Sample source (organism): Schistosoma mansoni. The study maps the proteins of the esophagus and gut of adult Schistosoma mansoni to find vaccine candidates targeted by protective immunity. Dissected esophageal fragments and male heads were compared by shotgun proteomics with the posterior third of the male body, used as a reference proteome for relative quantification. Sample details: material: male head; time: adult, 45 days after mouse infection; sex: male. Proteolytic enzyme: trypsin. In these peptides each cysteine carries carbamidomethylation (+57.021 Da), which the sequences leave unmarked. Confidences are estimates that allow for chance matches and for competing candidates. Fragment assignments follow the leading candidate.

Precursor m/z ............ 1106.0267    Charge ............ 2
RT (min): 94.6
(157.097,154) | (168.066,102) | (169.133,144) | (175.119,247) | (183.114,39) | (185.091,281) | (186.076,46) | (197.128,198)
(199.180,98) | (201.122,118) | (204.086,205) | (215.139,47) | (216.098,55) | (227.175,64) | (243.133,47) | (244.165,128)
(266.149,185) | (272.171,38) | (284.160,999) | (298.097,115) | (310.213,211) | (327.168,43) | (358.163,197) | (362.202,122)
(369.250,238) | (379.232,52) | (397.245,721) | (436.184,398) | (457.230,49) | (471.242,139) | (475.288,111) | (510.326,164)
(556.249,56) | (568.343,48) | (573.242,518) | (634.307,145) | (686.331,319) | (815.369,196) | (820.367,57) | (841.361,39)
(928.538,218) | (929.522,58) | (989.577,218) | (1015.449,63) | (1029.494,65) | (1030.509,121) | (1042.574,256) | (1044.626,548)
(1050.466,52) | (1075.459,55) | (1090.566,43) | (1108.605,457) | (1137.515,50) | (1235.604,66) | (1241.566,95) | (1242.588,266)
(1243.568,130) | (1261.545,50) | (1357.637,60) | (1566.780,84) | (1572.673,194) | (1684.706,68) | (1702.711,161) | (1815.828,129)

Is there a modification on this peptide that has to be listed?
No, none.

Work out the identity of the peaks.
y3 436.184 | y4 573.242 | y5 686.331 | y6 815.369 | y8 1029.494 | y13 1572.673 | b2 185.091 | b3 284.160 | b4 397.245 | b5 510.326 | b3-18 266.149 | b4-18 379.232 | a2 157.097 | a4 369.250 | internal PV-28 169.133 | internal PV 197.128 | internal LI-28 199.180 | internal TI 215.139 | internal LI 227.175 | internal IE 243.133 | internal HC 298.097 | internal PVL 310.213

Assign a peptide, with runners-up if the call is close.
SPVLIEGCNPDTIEIHCEK, 0.99

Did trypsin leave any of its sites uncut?
None.